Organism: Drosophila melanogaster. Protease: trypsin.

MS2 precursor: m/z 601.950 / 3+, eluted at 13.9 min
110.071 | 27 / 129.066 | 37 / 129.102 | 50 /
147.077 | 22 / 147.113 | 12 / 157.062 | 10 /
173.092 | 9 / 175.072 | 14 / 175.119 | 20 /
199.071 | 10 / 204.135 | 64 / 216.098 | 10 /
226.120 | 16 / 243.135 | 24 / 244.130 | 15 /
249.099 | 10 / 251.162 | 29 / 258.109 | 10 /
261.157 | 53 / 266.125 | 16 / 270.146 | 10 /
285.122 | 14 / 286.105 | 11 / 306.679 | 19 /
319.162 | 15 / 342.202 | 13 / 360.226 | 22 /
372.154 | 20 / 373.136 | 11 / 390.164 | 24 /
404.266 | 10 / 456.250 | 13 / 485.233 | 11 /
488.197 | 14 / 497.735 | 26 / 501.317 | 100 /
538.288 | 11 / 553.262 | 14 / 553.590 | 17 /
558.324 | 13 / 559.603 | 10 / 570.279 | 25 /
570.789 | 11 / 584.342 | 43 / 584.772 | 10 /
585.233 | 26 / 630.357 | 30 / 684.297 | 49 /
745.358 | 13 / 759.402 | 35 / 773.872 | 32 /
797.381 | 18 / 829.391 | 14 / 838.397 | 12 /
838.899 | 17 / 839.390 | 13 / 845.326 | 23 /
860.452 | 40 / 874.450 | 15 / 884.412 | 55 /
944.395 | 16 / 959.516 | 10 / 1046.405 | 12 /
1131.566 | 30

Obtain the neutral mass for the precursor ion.
In daltons, 1802.828, from (m/z − 1.00728) × 3.

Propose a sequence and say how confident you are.
GAEGDDKGDVTEEPTKR
ID confidence: 99%

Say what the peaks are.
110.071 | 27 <n/a> / 129.066 | 37 <b2> / 129.102 | 50 <n/a> /
147.077 | 22 <n/a> / 147.113 | 12 <n/a> / 157.062 | 10 <n/a> /
173.092 | 9 <n/a> / 175.072 | 14 <n/a> / 175.119 | 20 <y1> /
199.071 | 10 <n/a> / 204.135 | 64 <n/a> / 216.098 | 10 <n/a> /
226.120 | 16 <n/a> / 243.135 | 24 <n/a> / 244.130 | 15 <n/a> /
249.099 | 10 <n/a> / 251.162 | 29 <y4^2> / 258.109 | 10 <b3> /
261.157 | 53 <n/a> / 266.125 | 16 <n/a> / 270.146 | 10 <n/a> /
285.122 | 14 <n/a> / 286.105 | 11 <n/a> / 306.679 | 19 <y5-H2O^2> /
319.162 | 15 <n/a> / 342.202 | 13 <n/a> / 360.226 | 22 <n/a> /
372.154 | 20 <n/a> / 373.136 | 11 <int(AEGD)> / 390.164 | 24 <n/a> /
404.266 | 10 <y3> / 456.250 | 13 <int(EPTK)> / 485.233 | 11 <n/a> /
488.197 | 14 <n/a> / 497.735 | 26 <n/a> / 501.317 | 100 <y4> /
538.288 | 11 <n/a> / 553.262 | 14 <n/a> / 553.590 | 17 <n/a> /
558.324 | 13 <n/a> / 559.603 | 10 <n/a> / 570.279 | 25 <n/a> /
570.789 | 11 <n/a> / 584.342 | 43 <n/a> / 584.772 | 10 <n/a> /
585.233 | 26 <n/a> / 630.357 | 30 <y5> / 684.297 | 49 <n/a> /
745.358 | 13 <y13^2> / 759.402 | 35 <y6> / 773.872 | 32 <y14^2> /
797.381 | 18 <n/a> / 829.391 | 14 <y15-H2O^2> / 838.397 | 12 <y15^2> /
838.899 | 17 <y15^2 M+1> / 839.390 | 13 <n/a> / 845.326 | 23 <b9> /
860.452 | 40 <y7> / 874.450 | 15 <n/a> / 884.412 | 55 <n/a> /
944.395 | 16 <b10> / 959.516 | 10 <y8> / 1046.405 | 12 <n/a> /
1131.566 | 30 <y10>

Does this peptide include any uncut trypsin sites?
Yes: after K7 and K16 (2 in all).